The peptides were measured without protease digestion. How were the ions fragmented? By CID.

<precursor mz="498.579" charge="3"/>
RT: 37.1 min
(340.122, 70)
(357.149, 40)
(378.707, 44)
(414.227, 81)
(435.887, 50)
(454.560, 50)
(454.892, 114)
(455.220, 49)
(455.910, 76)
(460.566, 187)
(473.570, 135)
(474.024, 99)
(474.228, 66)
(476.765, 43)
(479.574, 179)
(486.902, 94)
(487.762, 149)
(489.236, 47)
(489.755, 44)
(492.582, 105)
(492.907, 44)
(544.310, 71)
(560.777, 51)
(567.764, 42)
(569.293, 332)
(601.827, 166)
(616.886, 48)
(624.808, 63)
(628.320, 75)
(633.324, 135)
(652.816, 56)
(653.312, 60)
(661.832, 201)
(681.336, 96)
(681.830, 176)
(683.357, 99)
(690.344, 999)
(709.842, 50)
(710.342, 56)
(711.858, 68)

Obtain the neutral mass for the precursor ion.
1492.715 Da, which is the difference m/z − 1.00728 multiplied by 3.

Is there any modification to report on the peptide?
No, nothing to report.

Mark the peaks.
| m/z | ion |
|---|---|
| 628.320 | y6 |
| 378.707 | y7(2+) |
| 414.227 | y8(2+) |
| 487.762 | y9(2+) |
| 569.293 | y10(2+) |
| 633.324 | y11(2+) |
| 661.832 | y12(2+) |
| 690.344 | y13(2+) |
| 460.566 | y13(3+) |
| 479.574 | y14(3+) |
| 357.149 | b5 |
| 681.336 | b13(2+) |
| 709.842 | b14(2+) |
| 560.777 | y10-NH3(2+) |
| 624.808 | y11-NH3(2+) |
| 653.312 | y12-NH3(2+) |
| 681.830 | y13-NH3(2+) |
| 710.342 | y14-NH3(2+) |
| 340.122 | b5-NH3 |
| 492.582 | prec-H2O(3+) |
| 492.907 | prec-NH3(3+) |

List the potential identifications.
GGGGQYFAKPRNQGG [99%]